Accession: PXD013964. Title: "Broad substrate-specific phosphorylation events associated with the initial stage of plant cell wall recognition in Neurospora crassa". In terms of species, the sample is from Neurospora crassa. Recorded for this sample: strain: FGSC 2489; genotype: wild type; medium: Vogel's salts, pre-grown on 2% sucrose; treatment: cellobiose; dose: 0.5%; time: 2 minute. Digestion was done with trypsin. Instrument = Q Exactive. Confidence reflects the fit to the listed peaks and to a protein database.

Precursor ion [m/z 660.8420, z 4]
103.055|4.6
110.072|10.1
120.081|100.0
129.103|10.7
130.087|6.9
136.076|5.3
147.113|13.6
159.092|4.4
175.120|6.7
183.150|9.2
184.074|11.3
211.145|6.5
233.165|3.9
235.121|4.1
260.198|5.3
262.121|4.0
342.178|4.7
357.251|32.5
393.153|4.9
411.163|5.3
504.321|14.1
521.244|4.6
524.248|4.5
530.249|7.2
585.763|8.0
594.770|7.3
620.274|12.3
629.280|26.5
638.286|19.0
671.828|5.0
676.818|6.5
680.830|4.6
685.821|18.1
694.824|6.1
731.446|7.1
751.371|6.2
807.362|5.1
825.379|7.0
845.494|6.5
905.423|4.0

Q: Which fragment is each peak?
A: [(147.11, "y1+ +K"), (260.20, "y2+ +L"), (357.25, "y3+ +P"), (504.32, "y4+ +F"), (731.45, "y6+ +NL"), (845.49, "y7+ +N"), (411.16, "b4+"), (524.25, "b5+ +I"), (825.38, "b8+ +ETA"), (530.25, "b10++ +PH"), (594.77, "b11++ +E"), (638.29, "b12++ +S"), (694.82, "b13++ +L"), (751.37, "b14++ +L"), (129.10, "y1-H2O+"), (130.09, "y1-NH3+"), (393.15, "b4-H2O+"), (807.36, "b8-H2O+"), (521.24, "b10-H2O++"), (585.76, "b11-H2O++"), (629.28, "b12-H2O++"), (685.82, "b13-H2O++"), (183.15, "internal PL-CO"), (211.15, "internal PL"), (235.12, "internal PH"), (262.12, "internal FN"), (342.18, "internal NNL"), (110.07, "H immonium"), (120.08, "F immonium")]

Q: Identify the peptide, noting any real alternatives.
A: ESGHIETAPHESLLFFNNLFPLK (secure)

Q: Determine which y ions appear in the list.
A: y1, y2, y3, y4, y6 and y7.